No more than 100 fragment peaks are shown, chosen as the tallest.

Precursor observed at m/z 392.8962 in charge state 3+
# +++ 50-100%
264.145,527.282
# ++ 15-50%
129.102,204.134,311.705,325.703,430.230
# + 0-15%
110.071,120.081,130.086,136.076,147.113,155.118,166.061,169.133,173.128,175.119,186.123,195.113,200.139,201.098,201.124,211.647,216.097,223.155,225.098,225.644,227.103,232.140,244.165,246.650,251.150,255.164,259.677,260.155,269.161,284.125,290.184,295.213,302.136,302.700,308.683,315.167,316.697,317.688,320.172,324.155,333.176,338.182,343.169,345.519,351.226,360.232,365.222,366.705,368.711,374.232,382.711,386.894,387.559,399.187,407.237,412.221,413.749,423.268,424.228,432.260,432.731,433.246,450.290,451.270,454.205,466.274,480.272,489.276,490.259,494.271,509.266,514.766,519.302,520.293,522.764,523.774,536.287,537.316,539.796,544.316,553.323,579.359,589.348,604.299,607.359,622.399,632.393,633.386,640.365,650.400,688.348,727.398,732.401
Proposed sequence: AKIHSLPPEGK
Chance of being right: 99%
Runners-up: none
Modified residues: none
Chemical formula: C53H89N15O15
Calculated monoisotopic mass: 1175.6663 Da
Precursor error: +0.4 ppm
Bond coverage: 10 of 10
Stretches of unproven order: none
Identified fragments: 110.071 (imm. H), 129.102 (y1-H2O), 130.086 (y1-NH3), 147.113 (y1), 173.128 (internal SL-CO), 186.123 (y2-H2O), 195.113 (internal PP), 200.139 (b2), 201.124 (internal SL), 204.134 (y2), 223.155 (internal IH-CO), 225.098 (internal HS), 225.644 (b4^2), 227.103 (internal PE), 251.150 (internal IH), 260.155 (b5-H2O^2), 264.145 (y5^2), 269.161 (b5^2), 284.125 (internal PEG), 295.213 (b3-H2O), 315.167 (y3-H2O), 316.697 (b6-H2O^2), 320.172 (internal IHS-H2O), 324.155 (internal PPE), 325.703 (b6^2), 333.176 (y3), 338.182 (internal IHS), 365.222 (b7-H2O^2), 374.232 (b7^2), 386.894 (p-H2O^3), 412.221 (y4-H2O), 413.749 (b8-H2O^2), 430.230 (y4), 432.731 (y8^2), 450.290 (b4), 466.274 (internal KIHS), 480.272 (y9-H2O^2), 489.276 (y9^2), 509.266 (y5-H2O), 519.302 (b5-H2O), 520.293 (b5-NH3), 527.282 (y5), 537.316 (b5), 544.316 (y10-H2O^2), 553.323 (y10^2), 622.399 (a6), 632.393 (b6-H2O), 640.365 (y6), 650.400 (b6), 727.398 (y7)

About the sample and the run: The spectra were recorded with HCD fragmentation. These are synthetic peptides, not a digest.